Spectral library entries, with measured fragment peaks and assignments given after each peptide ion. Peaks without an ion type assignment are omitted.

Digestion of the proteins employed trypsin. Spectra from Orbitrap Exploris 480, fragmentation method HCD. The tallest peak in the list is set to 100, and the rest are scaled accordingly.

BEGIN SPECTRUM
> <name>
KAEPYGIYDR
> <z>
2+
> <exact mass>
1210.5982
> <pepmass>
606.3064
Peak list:
(112.087, 2) imm R-NH3,(136.076, 10) imm Y,(143.118, 3) internal-GI-CO,(158.092, 2) y1-NH3+,(171.113, 3) internal-GI,(173.092, 4) internal-AE-CO,(175.119, 28) y1+,(182.129, 6) b2-H2O+,(183.113, 7) b2-NH3+,(200.139, 8) b2+
(201.087, 4) internal-AE,(273.119, 2) y2-NH3+,(290.146, 3) y2+,(301.187, 2) a3+,(311.172, 15) b3-H2O+,(312.155, 5) b3-NH3+,(318.146, 2) internal-PYG,(329.182, 17) b3+,(431.229, 2) internal-PYGI,(436.182, 3) y3-NH3+
(442.219, 5) y7++,(453.209, 11) y3+,(566.294, 4) y4+,(597.299, 2) precursor-H2O++,(623.314, 16) y5+,(709.323, 2) internal-PYGIYD,(786.378, 13) y6+,(865.419, 2) y7-H2O+,(866.406, 5) y7-NH3+,(883.430, 100) y7+
(994.463, 6) y8-H2O+,(1012.473, 26) y8+,(1083.512, 34) y9+
END SPECTRUM
P(correct): 99%

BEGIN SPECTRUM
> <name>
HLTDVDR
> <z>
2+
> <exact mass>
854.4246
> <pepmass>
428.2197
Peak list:
(110.071, 100) imm H,(112.087, 2) imm R-NH3,(158.092, 3) y1-NH3+,(175.119, 33) y1+,(215.103, 1) internal-DV,(217.082, 3) internal-TD,(223.156, 51) a2+,(251.151, 34) b2+,(273.120, 6) y2-NH3+,(290.145, 1) y2+
(312.156, 1) internal-LTD-H2O,(330.166, 2) internal-LTD,(372.187, 3) y3-NH3+,(389.214, 26) y3+,(419.215, 5) precursor-H2O++,(431.178, 1) internal-TDVD,(449.214, 1) b4-H2O+,(467.225, 3) b4+,(487.216, 2) y4-NH3+,(504.241, 7) y4+
(587.278, 3) y5-H2O+,(588.262, 2) y5-NH3+,(605.289, 66) y5+,(681.320, 2) b6+,(700.362, 6) y6-H2O+,(718.372, 46) y6+
END SPECTRUM
P(correct): 99%

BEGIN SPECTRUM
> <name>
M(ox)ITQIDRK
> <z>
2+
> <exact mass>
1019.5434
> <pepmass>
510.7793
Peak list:
(112.087, 8) imm R-NH3,(129.102, 100) y1-H2O+,(130.086, 23) y1-NH3+,(147.113, 38) y1+,(197.128, 12) b2-CH4SO+,(233.132, 91) a2+,(261.127, 20) b2+,(298.176, 5) b3-CH4SO+,(303.214, 23) y2+,(362.174, 7) b3+
(380.719, 10) y6++,(418.241, 12) y3+,(478.779, 19) precursor-CH4SO++,(531.326, 22) y4+,(642.359, 5) y5-NH3+,(659.383, 26) y5+,(742.422, 4) y6-H2O+,(743.408, 8) y6-NH3+,(760.430, 93) y6+,(873.519, 10) y7+
END SPECTRUM
P(correct): 99%